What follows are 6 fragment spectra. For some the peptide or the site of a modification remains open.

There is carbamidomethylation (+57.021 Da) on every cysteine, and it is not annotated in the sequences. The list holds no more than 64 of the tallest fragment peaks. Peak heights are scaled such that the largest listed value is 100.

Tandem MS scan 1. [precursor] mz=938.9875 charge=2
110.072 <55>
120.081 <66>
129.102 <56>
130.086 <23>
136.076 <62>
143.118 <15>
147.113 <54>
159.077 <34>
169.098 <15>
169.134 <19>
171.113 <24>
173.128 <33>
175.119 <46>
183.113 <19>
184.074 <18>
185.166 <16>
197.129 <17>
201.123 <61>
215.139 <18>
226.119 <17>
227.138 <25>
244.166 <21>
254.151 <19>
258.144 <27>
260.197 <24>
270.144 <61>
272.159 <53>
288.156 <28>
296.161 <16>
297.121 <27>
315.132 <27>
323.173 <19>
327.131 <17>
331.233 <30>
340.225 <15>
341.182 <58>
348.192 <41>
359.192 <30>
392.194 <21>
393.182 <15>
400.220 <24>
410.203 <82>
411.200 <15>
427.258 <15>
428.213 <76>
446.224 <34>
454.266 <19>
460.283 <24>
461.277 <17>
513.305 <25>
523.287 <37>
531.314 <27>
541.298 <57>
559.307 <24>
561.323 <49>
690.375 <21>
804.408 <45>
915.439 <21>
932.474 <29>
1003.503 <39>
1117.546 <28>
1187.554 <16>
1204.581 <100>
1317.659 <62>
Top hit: TGISSIISNAQNETEALK via the M+1 peak
Confidence: 0.99
Bond coverage: 15 of 17
Ion assignments:
110.072 <55> [unknown]
120.081 <66> [unknown]
129.102 <56> [y(1)-H2O]
130.086 <23> [y(1)-NH3]
136.076 <62> [unknown]
143.118 <15> [GI-CO internal]
147.113 <54> [y(1)]
159.077 <34> [b(2)]
169.098 <15> [unknown]
169.134 <19> [unknown]
171.113 <24> [GI internal]
173.128 <33> [IS-CO internal]
175.119 <46> [unknown]
183.113 <19> [IS-H2O internal]
184.074 <18> [unknown]
185.166 <16> [unknown]
197.129 <17> [unknown]
201.123 <61> [IS internal]
215.139 <18> [unknown]
226.119 <17> [unknown]
227.138 <25> [unknown]
244.166 <21> [a(3)]
254.151 <19> [b(3)-H2O]
258.144 <27> [GIS internal]
260.197 <24> [y(2)]
270.144 <61> [ISS-H2O internal]
272.159 <53> [b(3)]
288.156 <28> [ISS internal]
296.161 <16> [unknown]
297.121 <27> [unknown]
315.132 <27> [unknown]
323.173 <19> [unknown]
327.131 <17> [unknown]
331.233 <30> [y(3)]
340.225 <15> [unknown]
341.182 <58> [b(4)-H2O]
348.192 <41> [unknown]
359.192 <30> [b(4)]
392.194 <21> [unknown]
393.182 <15> [unknown]
400.220 <24> [unknown]
410.203 <82> [unknown]
411.200 <15> [unknown]
427.258 <15> [unknown]
428.213 <76> [b(5)-H2O]
446.224 <34> [b(5)]
454.266 <19> [unknown]
460.283 <24> [unknown]
461.277 <17> [unknown]
513.305 <25> [unknown]
523.287 <37> [unknown]
531.314 <27> [a(6)]
541.298 <57> [b(6)-H2O]
559.307 <24> [b(6)]
561.323 <49> [y(5)]
690.375 <21> [y(6)]
804.408 <45> [y(7)]
915.439 <21> [y(8)-NH3]
932.474 <29> [y(8)]
1003.503 <39> [y(9)]
1117.546 <28> [y(10)]
1187.554 <16> [y(11)-NH3]
1204.581 <100> [y(11)]
1317.659 <62> [y(12)]

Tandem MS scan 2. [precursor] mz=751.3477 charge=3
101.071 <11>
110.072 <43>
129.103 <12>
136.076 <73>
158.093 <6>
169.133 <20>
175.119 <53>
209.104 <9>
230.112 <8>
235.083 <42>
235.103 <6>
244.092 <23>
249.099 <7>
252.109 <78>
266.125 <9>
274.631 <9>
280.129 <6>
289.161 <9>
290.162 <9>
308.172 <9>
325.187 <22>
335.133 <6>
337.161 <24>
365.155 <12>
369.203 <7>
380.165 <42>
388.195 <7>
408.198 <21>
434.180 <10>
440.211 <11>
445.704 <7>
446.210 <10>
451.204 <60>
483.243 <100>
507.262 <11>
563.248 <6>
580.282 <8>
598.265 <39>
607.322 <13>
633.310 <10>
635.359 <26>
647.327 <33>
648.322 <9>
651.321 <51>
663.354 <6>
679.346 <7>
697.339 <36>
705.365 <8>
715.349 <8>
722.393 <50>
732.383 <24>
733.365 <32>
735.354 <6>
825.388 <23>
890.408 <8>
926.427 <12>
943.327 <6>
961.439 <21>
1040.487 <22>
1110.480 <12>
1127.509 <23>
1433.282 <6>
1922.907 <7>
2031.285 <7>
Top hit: NHQAPVQDAYSNTQVDGHNR via the M+1 peak
Confidence: 0.99
Bond coverage: 17 of 19
Ion assignments:
101.071 <11> [imm Q]
110.072 <43> [imm H]
129.103 <12> [unknown]
136.076 <73> [imm Y]
158.093 <6> [y(1)-NH3]
169.133 <20> [unknown]
175.119 <53> [y(1)]
209.104 <9> [unknown]
230.112 <8> [TQ internal]
235.083 <42> [b(2)-NH3]
235.103 <6> [unknown]
244.092 <23> [QD internal]
249.099 <7> [unknown]
252.109 <78> [b(2)]
266.125 <9> [HQ internal]
274.631 <9> [b(5)²⁺]
280.129 <6> [unknown]
289.161 <9> [y(2)]
290.162 <9> [unknown]
308.172 <9> [unknown]
325.187 <22> [PVQ internal]
335.133 <6> [unknown]
337.161 <24> [HQA internal]
365.155 <12> [unknown]
369.203 <7> [unknown]
380.165 <42> [b(3)]
388.195 <7> [b(7)²⁺]
408.198 <21> [unknown]
434.180 <10> [b(4)-NH3]
440.211 <11> [PVQD internal]
445.704 <7> [b(8)²⁺]
446.210 <10> [b(8)²⁺ iso1]
451.204 <60> [b(4)]
483.243 <100> [y(4)]
507.262 <11> [unknown]
563.248 <6> [unknown]
580.282 <8> [unknown]
598.265 <39> [y(5)]
607.322 <13> [unknown]
633.310 <10> [unknown]
635.359 <26> [unknown]
647.327 <33> [b(6)]
648.322 <9> [unknown]
651.321 <51> [unknown]
663.354 <6> [unknown]
679.346 <7> [unknown]
697.339 <36> [y(6)]
705.365 <8> [unknown]
715.349 <8> [unknown]
722.393 <50> [unknown]
732.383 <24> [unknown]
733.365 <32> [unknown]
735.354 <6> [unknown]
825.388 <23> [y(7)]
890.408 <8> [b(8)]
926.427 <12> [y(8)]
943.327 <6> [unknown]
961.439 <21> [b(9)]
1040.487 <22> [y(9)]
1110.480 <12> [y(10)-NH3]
1127.509 <23> [y(10)]
1433.282 <6> [unknown]
1922.907 <7> [unknown]
2031.285 <7> [unknown]

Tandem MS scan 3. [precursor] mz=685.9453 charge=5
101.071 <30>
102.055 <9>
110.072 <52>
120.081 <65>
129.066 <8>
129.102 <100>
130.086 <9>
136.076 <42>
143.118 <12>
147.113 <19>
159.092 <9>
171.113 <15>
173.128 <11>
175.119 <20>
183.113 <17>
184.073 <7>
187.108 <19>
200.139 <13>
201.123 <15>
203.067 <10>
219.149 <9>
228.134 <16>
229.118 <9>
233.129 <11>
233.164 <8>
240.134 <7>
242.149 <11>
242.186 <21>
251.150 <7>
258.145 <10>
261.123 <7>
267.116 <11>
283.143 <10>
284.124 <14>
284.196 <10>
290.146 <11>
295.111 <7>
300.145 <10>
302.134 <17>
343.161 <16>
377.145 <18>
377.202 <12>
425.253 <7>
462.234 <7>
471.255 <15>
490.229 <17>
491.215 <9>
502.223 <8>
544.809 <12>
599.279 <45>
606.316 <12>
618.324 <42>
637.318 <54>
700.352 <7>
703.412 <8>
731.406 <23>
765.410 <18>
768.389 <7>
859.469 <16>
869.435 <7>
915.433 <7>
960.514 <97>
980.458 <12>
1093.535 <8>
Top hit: KINDFIQVSDVEGLEHGAQLHLVEDPYTEK via the M+2 peak
Confidence: 0.50
Lower-ranked matches: KINDFIQVSDVEGLEHGAQ[Deamidated]LHLVEDPYTEK via the M+1 peak, 0.35
The 1 Da shift has two readings: isotope or deamidation.
Ion assignments, assuming the first:
101.071 <30> [imm Q]
102.055 <9> [imm E]
110.072 <52> [imm H]
120.081 <65> [imm F]
129.066 <8> [unknown]
129.102 <100> [y(1)-H2O]
130.086 <9> [y(1)-NH3]
136.076 <42> [imm Y]
143.118 <12> [unknown]
147.113 <19> [y(1)]
159.092 <9> [unknown]
171.113 <15> [unknown]
173.128 <11> [unknown]
175.119 <20> [unknown]
183.113 <17> [unknown]
184.073 <7> [unknown]
187.108 <19> [unknown]
200.139 <13> [unknown]
201.123 <15> [unknown]
203.067 <10> [unknown]
219.149 <9> [unknown]
228.134 <16> [unknown]
229.118 <9> [unknown]
233.129 <11> [unknown]
233.164 <8> [unknown]
240.134 <7> [unknown]
242.149 <11> [unknown]
242.186 <21> [b(2)]
251.150 <7> [unknown]
258.145 <10> [y(2)-H2O]
261.123 <7> [unknown]
267.116 <11> [unknown]
283.143 <10> [unknown]
284.124 <14> [VSD-H2O internal]
284.196 <10> [unknown]
290.146 <11> [unknown]
295.111 <7> [unknown]
300.145 <10> [unknown]
302.134 <17> [VSD internal]
343.161 <16> [IND internal]
377.145 <18> [NDF internal]
377.202 <12> [y(3)]
425.253 <7> [unknown]
462.234 <7> [unknown]
471.255 <15> [b(4)]
490.229 <17> [INDF internal]
491.215 <9> [PYTE internal]
502.223 <8> [unknown]
544.809 <12> [unknown]
599.279 <45> [unknown]
606.316 <12> [unknown]
618.324 <42> [b(5)]
637.318 <54> [y(5)]
700.352 <7> [unknown]
703.412 <8> [a(6)]
731.406 <23> [b(6)]
765.410 <18> [unknown]
768.389 <7> [unknown]
859.469 <16> [b(7)]
869.435 <7> [unknown]
915.433 <7> [unknown]
960.514 <97> [unknown]
980.458 <12> [y(8)]
1093.535 <8> [y(9)]

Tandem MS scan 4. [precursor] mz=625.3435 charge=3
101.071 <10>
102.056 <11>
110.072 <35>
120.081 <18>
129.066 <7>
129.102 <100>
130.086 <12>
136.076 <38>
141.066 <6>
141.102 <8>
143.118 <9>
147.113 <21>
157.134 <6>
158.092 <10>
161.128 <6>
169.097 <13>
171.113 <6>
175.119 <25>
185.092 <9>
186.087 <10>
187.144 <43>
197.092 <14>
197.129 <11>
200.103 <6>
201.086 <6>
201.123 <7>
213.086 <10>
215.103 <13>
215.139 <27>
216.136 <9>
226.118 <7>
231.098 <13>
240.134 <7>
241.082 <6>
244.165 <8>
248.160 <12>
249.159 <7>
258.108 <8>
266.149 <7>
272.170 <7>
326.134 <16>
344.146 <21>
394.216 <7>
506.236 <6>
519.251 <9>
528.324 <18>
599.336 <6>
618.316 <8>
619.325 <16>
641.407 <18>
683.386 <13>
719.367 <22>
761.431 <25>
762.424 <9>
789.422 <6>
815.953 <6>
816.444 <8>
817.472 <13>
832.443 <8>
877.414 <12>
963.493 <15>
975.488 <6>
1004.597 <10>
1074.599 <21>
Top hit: ELPPAPAGGASGNLIQRPK via the M+1 peak
Confidence: 0.90
Bond coverage: 7 of 18
Ion assignments:
101.071 <10> [imm Q]
102.056 <11> [a(1)]
110.072 <35> [unknown]
120.081 <18> [unknown]
129.066 <7> [unknown]
129.102 <100> [y(1)-H2O]
130.086 <12> [y(1)-NH3]
136.076 <38> [unknown]
141.066 <6> [unknown]
141.102 <8> [unknown]
143.118 <9> [unknown]
147.113 <21> [y(1)]
157.134 <6> [unknown]
158.092 <10> [unknown]
161.128 <6> [unknown]
169.097 <13> [unknown]
171.113 <6> [unknown]
175.119 <25> [unknown]
185.092 <9> [unknown]
186.087 <10> [unknown]
187.144 <43> [unknown]
197.092 <14> [unknown]
197.129 <11> [unknown]
200.103 <6> [unknown]
201.086 <6> [unknown]
201.123 <7> [unknown]
213.086 <10> [unknown]
215.103 <13> [unknown]
215.139 <27> [a(2)]
216.136 <9> [unknown]
226.118 <7> [unknown]
231.098 <13> [unknown]
240.134 <7> [unknown]
241.082 <6> [unknown]
244.165 <8> [y(2)]
248.160 <12> [unknown]
249.159 <7> [unknown]
258.108 <8> [unknown]
266.149 <7> [unknown]
272.170 <7> [unknown]
326.134 <16> [unknown]
344.146 <21> [unknown]
394.216 <7> [unknown]
506.236 <6> [unknown]
519.251 <9> [unknown]
528.324 <18> [y(4)]
599.336 <6> [y(12)²⁺]
618.316 <8> [unknown]
619.325 <16> [unknown]
641.407 <18> [y(5)]
683.386 <13> [y(14)²⁺]
719.367 <22> [unknown]
761.431 <25> [unknown]
762.424 <9> [unknown]
789.422 <6> [unknown]
815.953 <6> [y(17)²⁺]
816.444 <8> [unknown]
817.472 <13> [unknown]
832.443 <8> [unknown]
877.414 <12> [unknown]
963.493 <15> [unknown]
975.488 <6> [unknown]
1004.597 <10> [unknown]
1074.599 <21> [unknown]

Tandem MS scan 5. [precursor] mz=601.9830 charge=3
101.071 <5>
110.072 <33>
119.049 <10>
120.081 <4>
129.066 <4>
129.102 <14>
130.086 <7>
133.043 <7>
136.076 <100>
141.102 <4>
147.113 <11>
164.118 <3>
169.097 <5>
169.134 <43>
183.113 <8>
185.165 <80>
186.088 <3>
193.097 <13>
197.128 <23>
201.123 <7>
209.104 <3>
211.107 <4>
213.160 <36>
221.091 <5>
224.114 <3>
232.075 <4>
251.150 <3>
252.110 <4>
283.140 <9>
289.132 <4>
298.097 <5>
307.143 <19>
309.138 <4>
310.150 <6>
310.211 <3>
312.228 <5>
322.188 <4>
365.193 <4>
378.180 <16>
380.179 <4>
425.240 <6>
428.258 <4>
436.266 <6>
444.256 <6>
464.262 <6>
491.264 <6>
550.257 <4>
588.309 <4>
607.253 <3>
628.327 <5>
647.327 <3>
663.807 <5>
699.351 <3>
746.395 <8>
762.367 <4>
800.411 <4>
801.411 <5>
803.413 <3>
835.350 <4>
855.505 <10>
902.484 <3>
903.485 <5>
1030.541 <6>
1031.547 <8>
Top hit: no peptide assigned

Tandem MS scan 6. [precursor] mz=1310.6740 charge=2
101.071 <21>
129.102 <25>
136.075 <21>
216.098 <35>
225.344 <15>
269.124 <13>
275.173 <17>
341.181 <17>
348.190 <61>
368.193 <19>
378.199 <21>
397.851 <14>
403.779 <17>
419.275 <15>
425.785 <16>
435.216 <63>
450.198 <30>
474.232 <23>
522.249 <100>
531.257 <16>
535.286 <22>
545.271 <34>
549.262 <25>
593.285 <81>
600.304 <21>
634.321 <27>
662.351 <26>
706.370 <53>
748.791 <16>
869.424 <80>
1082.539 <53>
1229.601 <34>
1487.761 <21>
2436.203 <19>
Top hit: VASQYLAMGVLGSLFGGVYLASGGSSK via the M+1 peak
Confidence: 0.90
Bond coverage: 10 of 26
Ion assignments:
101.071 <21> [imm Q]
129.102 <25> [y(1)-H2O]
136.075 <21> [imm Y]
216.098 <35> [SQ internal]
225.344 <15> [unknown]
269.124 <13> [unknown]
275.173 <17> [unknown]
341.181 <17> [unknown]
348.190 <61> [YLA internal]
368.193 <19> [b(4)-H2O]
378.199 <21> [y(4)]
397.851 <14> [unknown]
403.779 <17> [unknown]
419.275 <15> [unknown]
425.785 <16> [unknown]
435.216 <63> [y(5)]
450.198 <30> [ASQY internal]
474.232 <23> [unknown]
522.249 <100> [y(6)]
531.257 <16> [b(5)-H2O]
535.286 <22> [unknown]
545.271 <34> [unknown]
549.262 <25> [b(5)]
593.285 <81> [y(7)]
600.304 <21> [unknown]
634.321 <27> [unknown]
662.351 <26> [b(6)]
706.370 <53> [y(8)]
748.791 <16> [unknown]
869.424 <80> [y(9)]
1082.539 <53> [y(12)]
1229.601 <34> [y(13)]
1487.761 <21> [unknown]
2436.203 <19> [unknown]

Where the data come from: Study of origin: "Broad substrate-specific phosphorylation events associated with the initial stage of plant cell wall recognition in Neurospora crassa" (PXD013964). Biological source: Neurospora crassa. Experimental condition: strain: FGSC 2489; genotype: wild type; medium: Vogel's salts, pre-grown on 2% sucrose; treatment: glucomannodextrins; dose: 2 mM; time: 2 minute. The proteins were cleaved with trypsin. Data acquired on Q Exactive.